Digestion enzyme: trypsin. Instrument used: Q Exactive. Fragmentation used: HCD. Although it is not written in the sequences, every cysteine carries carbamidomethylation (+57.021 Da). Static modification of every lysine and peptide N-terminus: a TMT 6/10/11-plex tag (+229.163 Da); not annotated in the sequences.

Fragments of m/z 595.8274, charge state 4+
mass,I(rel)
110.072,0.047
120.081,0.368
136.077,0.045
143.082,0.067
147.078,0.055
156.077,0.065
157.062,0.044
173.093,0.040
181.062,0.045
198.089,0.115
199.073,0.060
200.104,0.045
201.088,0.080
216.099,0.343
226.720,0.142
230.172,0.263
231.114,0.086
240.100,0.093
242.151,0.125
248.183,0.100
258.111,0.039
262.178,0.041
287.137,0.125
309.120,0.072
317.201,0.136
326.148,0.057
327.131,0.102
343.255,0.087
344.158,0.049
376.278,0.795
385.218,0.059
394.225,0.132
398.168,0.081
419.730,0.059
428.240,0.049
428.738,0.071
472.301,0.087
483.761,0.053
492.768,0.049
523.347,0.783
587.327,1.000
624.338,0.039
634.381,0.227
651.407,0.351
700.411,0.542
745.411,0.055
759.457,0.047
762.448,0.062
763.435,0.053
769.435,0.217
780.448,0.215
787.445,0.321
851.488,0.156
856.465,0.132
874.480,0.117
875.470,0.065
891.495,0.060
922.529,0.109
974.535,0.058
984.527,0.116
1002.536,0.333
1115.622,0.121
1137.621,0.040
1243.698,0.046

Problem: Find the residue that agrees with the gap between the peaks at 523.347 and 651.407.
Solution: Between the peaks lies a gap of 128.060, matching glutamine (Q), for which the residue mass is 128.059.

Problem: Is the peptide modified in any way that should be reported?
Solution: No, nothing to report.

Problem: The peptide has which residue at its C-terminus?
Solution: Lysine (K).

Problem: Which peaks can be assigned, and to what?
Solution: 120.081 -> F immonium | 143.082 -> int(AA) | 173.093 -> int(AE-CO) | 198.089 -> int(SQ-H2O) | 200.104 -> int(QA) | 201.088 -> int(AE) | 216.099 -> int(SQ) | 230.172 -> tag ion | 240.100 -> int(EQ-H2O) | 242.151 -> int(QI) | 258.111 -> int(EQ) | 262.178 -> y2²⁺ | 287.137 -> int(SQA) | 326.148 -> int(QSQ-H2O) | 343.255 -> b1 | 344.158 -> int(QSQ) | 376.278 -> y1 | 472.301 -> b2 | 523.347 -> y2 | 587.327 -> b3 | 624.338 -> y9-H2O²⁺ | 634.381 -> y3-NH3 | 651.407 -> y3 | 700.411 -> b4 | 759.457 -> a5 | 762.448 -> y4-H2O | 769.435 -> b5-H2O | 780.448 -> y4 | 787.445 -> b5 | 851.488 -> y5 | 856.465 -> b6-H2O | 874.480 -> b6 | 875.470 -> b6 isotope | 922.529 -> y6 | 974.535 -> a7 | 984.527 -> b7-H2O | 1002.536 -> b7 | 1115.622 -> b8 | 1137.621 -> y8

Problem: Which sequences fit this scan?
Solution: IEDLSSQIQSQAAEQFK
ID confidence: 0.90
Not ruled out: IEDLSSQLQSQAAEQFK (0.10)

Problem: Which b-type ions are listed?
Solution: b1, b2, b3, b4, b5, b6, b7 and b8.

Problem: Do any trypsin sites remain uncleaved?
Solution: None present.

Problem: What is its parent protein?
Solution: Nascent polypeptide-associated complex subunit alpha-like protein 1 (At3g12390, Q9LHG9), residues 118 to 134; the same sequence is also encoded elsewhere (other genes: 3).